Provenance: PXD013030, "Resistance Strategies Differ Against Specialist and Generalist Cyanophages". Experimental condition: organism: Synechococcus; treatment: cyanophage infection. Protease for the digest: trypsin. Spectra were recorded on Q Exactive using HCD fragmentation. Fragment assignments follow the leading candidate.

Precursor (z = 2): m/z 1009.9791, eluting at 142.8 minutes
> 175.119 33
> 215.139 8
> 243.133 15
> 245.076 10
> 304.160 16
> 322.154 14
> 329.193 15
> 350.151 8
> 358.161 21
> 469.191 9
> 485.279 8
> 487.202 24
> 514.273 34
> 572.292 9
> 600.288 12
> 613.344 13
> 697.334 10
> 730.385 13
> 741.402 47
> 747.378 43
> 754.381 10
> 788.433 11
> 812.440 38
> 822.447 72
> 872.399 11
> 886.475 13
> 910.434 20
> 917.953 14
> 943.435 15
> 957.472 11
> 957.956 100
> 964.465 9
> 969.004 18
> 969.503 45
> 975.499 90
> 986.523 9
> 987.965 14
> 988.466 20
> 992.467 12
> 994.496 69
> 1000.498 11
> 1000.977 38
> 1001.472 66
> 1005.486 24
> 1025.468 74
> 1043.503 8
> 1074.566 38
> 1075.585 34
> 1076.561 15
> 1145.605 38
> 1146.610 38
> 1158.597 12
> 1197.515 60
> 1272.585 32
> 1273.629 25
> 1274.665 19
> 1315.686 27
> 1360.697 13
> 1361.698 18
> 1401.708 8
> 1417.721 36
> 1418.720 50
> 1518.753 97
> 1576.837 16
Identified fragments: {"175.119": "y1", "215.139": "b2", "485.279": "b4", "747.378": "b6", "822.447": "y7", "910.434": "b7", "994.496": "y9", "1000.977": "parent-H2O^2+", "1001.472": "parent-NH3^2+", "1025.468": "b8", "1197.515": "b10", "1272.585": "y11"}
Proposed sequence: LTNRFDYDGDYGTVLNR
ID confidence: 90%
Modified residues: none
Elemental formula: C88H131N25O30
Share of listed intensity explained: 30%
Backbone bonds with an ion: 7 of 16
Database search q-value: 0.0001
Observed mass: 2017.944 Da
Stretches of unproven order: L1-T2, N3-R4, F5-D6, G9-D10, Y11-N16
Likely also present: IEDELGSQAVYAGAVGQGPR, 2+, precursor 1009.00. Ions: b2 243.133, y3 329.193, b3 358.161, b4 487.202, y5 514.273, b5 600.288, y6 613.344, y8 741.402, y9 812.440, b8 872.399, b9 943.435, y10 975.499, y11 1074.566, y12 1145.605, y14 1360.697, y15 1417.721